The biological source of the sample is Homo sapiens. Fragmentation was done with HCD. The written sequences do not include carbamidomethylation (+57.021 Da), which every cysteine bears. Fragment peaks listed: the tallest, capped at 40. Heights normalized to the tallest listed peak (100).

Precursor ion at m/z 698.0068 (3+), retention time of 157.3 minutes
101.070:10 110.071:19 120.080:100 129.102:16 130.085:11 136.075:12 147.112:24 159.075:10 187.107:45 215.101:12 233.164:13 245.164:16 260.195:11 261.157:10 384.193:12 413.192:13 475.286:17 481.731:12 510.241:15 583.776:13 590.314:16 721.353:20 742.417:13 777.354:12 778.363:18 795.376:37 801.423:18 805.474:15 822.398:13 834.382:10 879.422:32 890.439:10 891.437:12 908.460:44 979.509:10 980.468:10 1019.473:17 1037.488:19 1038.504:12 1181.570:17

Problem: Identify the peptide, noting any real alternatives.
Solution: QFHPDGLIFGTGTMDSQIK
Reliability: 0.99
Could also be: none in contention

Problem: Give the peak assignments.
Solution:
147.112: y1
260.195: y2
475.286: y4
590.314: y5
721.353: y6
822.398: y7
879.422: y8
980.468: y9
1037.488: y10
413.192: b3
510.241: b4
795.376: b7
908.460: b8
129.102: y1-H2O
130.085: y1-NH3
481.731: y9-H2O(2+)
1019.473: y10-H2O
583.776: y11-H2O(2+)
891.437: b8-NH3
1038.504: b9-NH3
101.070: a1
159.075: int. GT
233.164: int. IF-CO
261.157: int. IF
110.071: immonium H
120.080: immonium F